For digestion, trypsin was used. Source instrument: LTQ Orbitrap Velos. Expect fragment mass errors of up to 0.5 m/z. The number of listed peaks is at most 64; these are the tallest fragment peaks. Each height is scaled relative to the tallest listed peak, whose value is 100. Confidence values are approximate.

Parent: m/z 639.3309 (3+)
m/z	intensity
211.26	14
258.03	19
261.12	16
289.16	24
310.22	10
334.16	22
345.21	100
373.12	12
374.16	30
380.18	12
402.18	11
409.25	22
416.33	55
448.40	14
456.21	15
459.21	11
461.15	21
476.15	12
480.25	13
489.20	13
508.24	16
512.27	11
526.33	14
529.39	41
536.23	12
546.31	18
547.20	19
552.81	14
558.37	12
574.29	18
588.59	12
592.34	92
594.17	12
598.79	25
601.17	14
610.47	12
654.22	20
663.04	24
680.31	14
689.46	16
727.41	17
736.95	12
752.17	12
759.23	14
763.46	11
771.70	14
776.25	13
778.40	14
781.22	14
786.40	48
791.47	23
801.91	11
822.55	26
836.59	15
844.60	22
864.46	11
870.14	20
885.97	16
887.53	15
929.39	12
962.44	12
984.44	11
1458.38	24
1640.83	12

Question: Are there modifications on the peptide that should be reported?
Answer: Yes, oxidation on M12.

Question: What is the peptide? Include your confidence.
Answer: HAGNVLPFQEFM[+15.9949]IAPTK (near certain)

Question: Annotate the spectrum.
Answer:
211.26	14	?
258.03	19	?
261.12	16	?
289.16	24	?
310.22	10	?
334.16	22	?
345.21	100	y3
373.12	12	?
374.16	30	?
380.18	12	b4
402.18	11	?
409.25	22	?
416.33	55	y4
448.40	14	?
456.21	15	?
459.21	11	?
461.15	21	?
476.15	12	?
480.25	13	?
489.20	13	?
508.24	16	?
512.27	11	?
526.33	14	?
529.39	41	y5
536.23	12	?
546.31	18	?
547.20	19	b10^2
552.81	14	?
558.37	12	?
574.29	18	b6-H2O
588.59	12	?
592.34	92	b6
594.17	12	?
598.79	25	?
601.17	14	?
610.47	12	?
654.22	20	?
663.04	24	y11^2
680.31	14	?
689.46	16	b7
727.41	17	?
736.95	12	?
752.17	12	?
759.23	14	?
763.46	11	?
771.70	14	?
776.25	13	?
778.40	14	?
781.22	14	?
786.40	48	b14^2
791.47	23	?
801.91	11	?
822.55	26	?
836.59	15	b8
844.60	22	?
864.46	11	?
870.14	20	?
885.97	16	?
887.53	15	?
929.39	12	?
962.44	12	?
984.44	11	?
1458.38	24	?
1640.83	12	?